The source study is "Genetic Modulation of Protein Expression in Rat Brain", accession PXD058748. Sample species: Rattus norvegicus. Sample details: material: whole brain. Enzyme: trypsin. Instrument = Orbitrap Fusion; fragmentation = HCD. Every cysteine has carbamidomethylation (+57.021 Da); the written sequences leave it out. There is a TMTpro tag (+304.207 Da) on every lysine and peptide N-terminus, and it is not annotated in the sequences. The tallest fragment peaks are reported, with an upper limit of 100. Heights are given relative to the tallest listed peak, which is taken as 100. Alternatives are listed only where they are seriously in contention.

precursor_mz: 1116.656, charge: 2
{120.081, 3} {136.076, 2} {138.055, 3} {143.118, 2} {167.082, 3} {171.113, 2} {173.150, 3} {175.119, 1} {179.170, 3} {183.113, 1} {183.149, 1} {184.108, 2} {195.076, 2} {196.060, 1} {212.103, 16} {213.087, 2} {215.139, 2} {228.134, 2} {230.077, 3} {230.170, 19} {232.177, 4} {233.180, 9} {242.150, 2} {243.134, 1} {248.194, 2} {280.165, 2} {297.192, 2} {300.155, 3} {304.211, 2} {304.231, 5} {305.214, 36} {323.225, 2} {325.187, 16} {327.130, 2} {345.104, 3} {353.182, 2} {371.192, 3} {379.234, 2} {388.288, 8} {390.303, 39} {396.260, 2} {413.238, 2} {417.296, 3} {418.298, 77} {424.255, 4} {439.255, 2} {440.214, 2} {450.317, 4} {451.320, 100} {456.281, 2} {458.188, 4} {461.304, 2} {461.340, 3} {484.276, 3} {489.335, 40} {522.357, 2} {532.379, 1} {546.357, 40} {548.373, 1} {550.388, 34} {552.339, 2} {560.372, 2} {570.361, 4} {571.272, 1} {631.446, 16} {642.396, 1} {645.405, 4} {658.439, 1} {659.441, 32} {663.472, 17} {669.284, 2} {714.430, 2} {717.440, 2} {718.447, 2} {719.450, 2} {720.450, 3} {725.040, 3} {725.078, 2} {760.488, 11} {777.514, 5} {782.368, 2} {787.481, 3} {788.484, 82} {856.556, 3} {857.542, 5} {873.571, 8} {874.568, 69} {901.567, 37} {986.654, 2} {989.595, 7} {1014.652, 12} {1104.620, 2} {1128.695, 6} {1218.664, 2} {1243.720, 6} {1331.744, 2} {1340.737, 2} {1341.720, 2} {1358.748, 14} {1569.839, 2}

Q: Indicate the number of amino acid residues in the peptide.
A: 15 amino acid residues.

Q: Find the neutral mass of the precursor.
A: 2231.297 Da, where the mass equals 2 times (m/z − 1.00728).

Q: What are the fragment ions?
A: 143.12 int. GL-28, 171.11 int. GL, 184.11 int. PN-28, 212.10 int. PN, 213.09 int. DP, 215.14 int. LE-28, 228.13 int. LN, 230.08 int. ND, 242.15 int. AGL, 243.13 int. LE, 300.16 int. GLE, 305.21 tag ion, 325.19 int. PNL, 327.13 int. DPN, 345.10 int. NDD, 371.19 int. AGLE, 390.30 a1, 413.24 int. GLEI, 418.30 b1, 424.26 int. PNLV, 440.21 int. DPNL, 451.32 y1, 458.19 int. LNDD, 461.34 a2, 489.34 b2, 532.38 y2-18, 546.36 b3, 550.39 y2, 631.45 a4, 659.44 b4, 663.47 y3, 760.49 y4-17, 777.51 y4, 788.48 b5, 857.54 y5-17, 873.57 a6, 874.57 y5, 901.57 b6, 986.65 a7, 989.60 y6, 1014.65 b7, 1104.62 y7, 1128.70 b8, 1218.66 y8, 1243.72 b9, 1331.74 y9, 1340.74 b10-18, 1341.72 b10-17, 1358.75 b10, 1569.84 b12

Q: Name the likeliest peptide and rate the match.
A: LAGLEILNDDPNLVK (secure, 99%)

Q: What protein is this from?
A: Tudor domain-containing protein 7 (Tdrd7, Q9R1R4), residues 594 to 608.

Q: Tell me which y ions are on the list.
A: y1, y2, y3, y4, y5, y6, y7, y8 and y9.

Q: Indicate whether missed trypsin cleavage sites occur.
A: It has none.

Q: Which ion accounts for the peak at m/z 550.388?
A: The peak at m/z 550.388 is y2: the last 2 residues (VK), charge 1+.